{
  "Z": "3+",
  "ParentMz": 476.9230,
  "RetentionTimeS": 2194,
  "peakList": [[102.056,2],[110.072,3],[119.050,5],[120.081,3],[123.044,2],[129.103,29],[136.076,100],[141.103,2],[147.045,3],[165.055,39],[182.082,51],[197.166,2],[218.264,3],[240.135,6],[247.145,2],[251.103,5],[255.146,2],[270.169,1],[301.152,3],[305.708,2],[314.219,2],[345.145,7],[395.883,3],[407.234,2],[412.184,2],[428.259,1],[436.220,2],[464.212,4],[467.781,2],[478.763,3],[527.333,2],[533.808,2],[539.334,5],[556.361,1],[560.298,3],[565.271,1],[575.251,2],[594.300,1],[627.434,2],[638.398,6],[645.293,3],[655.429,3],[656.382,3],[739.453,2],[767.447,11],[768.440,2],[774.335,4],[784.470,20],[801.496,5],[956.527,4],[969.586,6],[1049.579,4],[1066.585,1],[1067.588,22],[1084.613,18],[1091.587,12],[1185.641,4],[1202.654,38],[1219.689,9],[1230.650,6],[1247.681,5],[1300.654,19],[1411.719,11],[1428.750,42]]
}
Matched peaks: 182.08 is y1, 345.15 is y2, 645.29 is y5, 774.34 is y6, 594.30 is y10++, 1300.65 is y11, 556.36 is b5, 655.43 is b6, 784.47 is b7, 969.59 is b9, 1084.61 is b10, 1247.68 is b11, 539.33 is b5-NH3, 270.17 is b5-NH3++, 638.40 is b6-NH3, 767.45 is b7-NH3, 1067.59 is b10-NH3, 533.81 is b10-H2O++, 1230.65 is b11-NH3, 627.43 is a6, 1219.69 is a11, 1428.75 is parent, 301.15 is internal KGD, 102.06 is imm(E), 136.08 is imm(Y)
Peptide: KLRASVEKGDYY
Certainty: very high, 99%
Next best: none
Modifications: none; Theoretical neutral mass: 1427.7409 Da; Mass error: +4.4 ppm; Matched intensity: 61%; Cleavages seen: 8 of 11; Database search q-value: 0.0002; Species: Homo sapiens; Residues the ladder does not order: R3-S5, K8-G9

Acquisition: The sample was sourced from Homo sapiens. The peptides under study were measured in the absence of a protease digestion step. Mass spectrometer: orbitrap.